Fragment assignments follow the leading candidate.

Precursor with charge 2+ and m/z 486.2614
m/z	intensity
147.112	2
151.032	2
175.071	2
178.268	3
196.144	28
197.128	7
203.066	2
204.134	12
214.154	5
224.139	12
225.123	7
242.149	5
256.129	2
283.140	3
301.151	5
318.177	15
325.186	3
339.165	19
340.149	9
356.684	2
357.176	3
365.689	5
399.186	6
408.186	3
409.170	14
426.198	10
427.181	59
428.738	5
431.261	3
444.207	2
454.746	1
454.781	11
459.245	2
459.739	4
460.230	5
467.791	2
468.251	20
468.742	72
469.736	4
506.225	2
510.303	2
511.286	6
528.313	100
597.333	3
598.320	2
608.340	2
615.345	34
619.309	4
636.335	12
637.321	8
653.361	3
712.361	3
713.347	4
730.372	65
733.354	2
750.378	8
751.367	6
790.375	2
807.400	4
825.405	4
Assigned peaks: y1 147.112, y2 204.134, y3 318.177, y4 431.261, y5 528.313, y6 615.345, y7 730.372, y7 2+ 365.689, b2 242.149, b3 357.176, b4 444.207, b8 825.405, y3-NH3 301.151, y5-NH3 511.286, y6-H2O 597.333, y6-NH3 598.320, y7-H2O 712.361, y7-NH3 713.347, y7-H2O 2+ 356.684, b2-H2O 224.139, b2-NH3 225.123, b3-H2O 339.165, b3-NH3 340.149, b4-H2O 426.198, b4-NH3 427.181, b6-H2O 636.335, b6-NH3 637.321, b7-H2O 750.378, b7-NH3 751.367, b8-H2O 807.400, a2 214.154, int. DS-CO 175.071, int. DS 203.066, int. PLN 325.186
Likeliest peptide: QIDSPLNGK
Probability correct: 99%
Lower-ranked matches: none found
Mods: none; Theoretical neutral mass: 970.5084 Da; Error: -0.1 ppm; Explained intensity: 68%; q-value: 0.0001; Source protein: Vascular cell adhesion protein 1 (VCAM1, P19320); Residues: 62-70; Protein's organism: Homo sapiens; Order not fixed by the main ion series: Q1-I2

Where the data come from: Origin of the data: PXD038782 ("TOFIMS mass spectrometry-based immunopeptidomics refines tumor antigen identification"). The origin of the sample is Homo sapiens. The sample: extract: HLA ligand immunoaffinity purification; method: Orbitrap Fusion Lumos DDA. Undigested sample; no protease applied. Fragmentation used: CID.